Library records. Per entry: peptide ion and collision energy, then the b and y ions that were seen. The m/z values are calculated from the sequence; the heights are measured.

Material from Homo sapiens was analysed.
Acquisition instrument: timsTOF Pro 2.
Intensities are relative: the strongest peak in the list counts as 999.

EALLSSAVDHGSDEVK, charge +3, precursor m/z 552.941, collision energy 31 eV
peak 201.087 / 365 = b2
peak 246.181 / 539 = y2
peak 314.171 / 513 = b3
peak 375.224 / 113 = y3
peak 386.185 / 730 = y7^2
peak 443.699 / 469 = y8^2
peak 490.251 / 87 = y4
peak 493.233 / 374 = y9^2
peak 528.751 / 712 = y10^2
peak 572.267 / 730 = y11^2
peak 577.283 / 365 = y5
peak 615.784 / 999 = y12^2
peak 634.304 / 947 = y6
peak 672.326 / 981 = y13^2
peak 764.386 / 504 = y15^2
peak 771.363 / 513 = y7
peak 886.390 / 539 = y8
peak 985.458 / 313 = y9
peak 1056.496 / 269 = y10
peak 1143.528 / 652 = y11
peak 1230.560 / 200 = y12

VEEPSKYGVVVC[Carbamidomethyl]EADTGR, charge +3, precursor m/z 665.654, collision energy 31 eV
peak 333.188 / 252 = y3
peak 495.251 / 683 = b9^2
peak 519.252 / 999 = y5
peak 648.295 / 568 = y6
peak 808.325 / 231 = y7
peak 819.401 / 116 = y15^2
peak 907.394 / 221 = y8
peak 989.494 / 116 = b9
peak 1006.462 / 757 = y9
peak 1088.562 / 652 = b10
peak 1187.631 / 715 = b11
peak 1325.615 / 294 = y12

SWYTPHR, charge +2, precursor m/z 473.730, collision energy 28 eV
peak 274.119 / 999 = b2
peak 409.231 / 238 = y3
peak 437.182 / 238 = b3
peak 510.278 / 773 = y4
peak 673.342 / 701 = y5

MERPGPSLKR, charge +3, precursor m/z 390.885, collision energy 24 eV
peak 300.695 / 537 = y5^2
peak 303.214 / 351 = y2
peak 416.298 / 389 = y3
peak 417.191 / 342 = b3
peak 455.783 / 426 = y8^2
peak 503.330 / 537 = y4
peak 520.304 / 999 = y9^2
peak 571.266 / 657 = b5
peak 600.383 / 92 = y5
peak 657.404 / 389 = y6
peak 754.457 / 370 = y7

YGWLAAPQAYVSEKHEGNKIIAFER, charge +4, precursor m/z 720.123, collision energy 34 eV
peak 226.119 / 447 = y3^2
peak 304.162 / 373 = y2
peak 407.171 / 999 = b3
peak 451.230 / 246 = y3
peak 520.255 / 455 = b4
peak 522.267 / 663 = y4
peak 524.301 / 306 = y9^2
peak 588.822 / 313 = y10^2
peak 591.293 / 432 = b5
peak 635.351 / 671 = y5
peak 657.352 / 537 = y11^2
peak 662.330 / 224 = b6
peak 721.399 / 358 = y12^2
peak 748.435 / 231 = y6
peak 759.382 / 320 = b7
peak 829.436 / 701 = y14^2
peak 876.530 / 186 = y7
peak 878.971 / 239 = y15^2
peak 958.478 / 75 = b9
peak 960.502 / 395 = y16^2
peak 990.573 / 276 = y8
peak 996.021 / 649 = y17^2
peak 1001.476 / 75 = b18^2
peak 1047.595 / 306 = y9
peak 1060.050 / 149 = y18^2
peak 1108.577 / 261 = y19^2
peak 1176.637 / 320 = y10
peak 1179.614 / 89 = y21^2
peak 1313.696 / 89 = y11
peak 1657.866 / 75 = y14

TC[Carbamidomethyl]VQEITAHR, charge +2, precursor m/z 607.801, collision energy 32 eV
peak 262.086 / 691 = b2
peak 361.154 / 353 = b3
peak 484.263 / 588 = y4
peak 489.213 / 176 = b4
peak 597.347 / 749 = y5
peak 618.255 / 353 = b5
peak 726.389 / 705 = y6
peak 854.448 / 999 = y7
peak 953.516 / 808 = y8
peak 1113.547 / 588 = y9

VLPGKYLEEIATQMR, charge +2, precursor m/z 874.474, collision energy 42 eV
peak 306.159 / 448 = y2
peak 434.218 / 231 = y3
peak 535.266 / 418 = y4
peak 606.303 / 492 = y5
peak 658.392 / 113 = b6
peak 719.387 / 207 = y6
peak 771.476 / 153 = b7
peak 848.429 / 305 = y7
peak 900.519 / 54 = b8
peak 977.472 / 300 = y8
peak 1029.562 / 271 = b9
peak 1090.556 / 999 = y9
peak 1253.620 / 300 = y10
peak 1314.730 / 172 = b12
peak 1381.714 / 59 = y11
peak 1438.736 / 98 = y12
peak 1442.789 / 197 = b13
peak 1535.789 / 202 = y13

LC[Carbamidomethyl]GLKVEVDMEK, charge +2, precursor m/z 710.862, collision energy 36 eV
peak 407.196 / 999 = y3
peak 899.502 / 869 = b8
peak 977.497 / 478 = y8
peak 1147.603 / 739 = y10
peak 1274.612 / 456 = b11

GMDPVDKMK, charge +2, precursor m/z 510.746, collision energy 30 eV
peak 278.153 / 384 = y2
peak 406.248 / 323 = y3
peak 521.275 / 738 = y4
peak 620.344 / 338 = y5
peak 717.396 / 860 = y6
peak 832.423 / 999 = y7
peak 874.380 / 492 = b8

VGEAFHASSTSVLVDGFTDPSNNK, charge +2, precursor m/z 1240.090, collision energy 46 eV
peak 559.283 / 999 = y5
peak 641.304 / 837 = b6
peak 1500.733 / 232 = b15
peak 1557.754 / 837 = b16
peak 1680.807 / 883 = y16

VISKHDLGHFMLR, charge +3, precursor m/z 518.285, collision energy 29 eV
peak 288.203 / 85 = y2
peak 352.189 / 194 = y5^2
peak 380.700 / 236 = y6^2
peak 397.232 / 67 = b7^2
peak 419.243 / 291 = y3
peak 437.242 / 76 = y7^2
peak 494.272 / 76 = b9^2
peak 494.755 / 270 = y8^2
peak 563.285 / 999 = y9^2
peak 566.312 / 557 = y4
peak 627.332 / 206 = y10^2
peak 670.848 / 318 = y11^2
peak 680.373 / 79 = b6
peak 703.371 / 164 = y5
peak 727.390 / 145 = y12^2
peak 760.392 / 151 = y6
peak 793.457 / 185 = b7
peak 850.478 / 130 = b8
peak 873.476 / 654 = y7
peak 988.503 / 363 = y8
peak 1125.562 / 260 = y9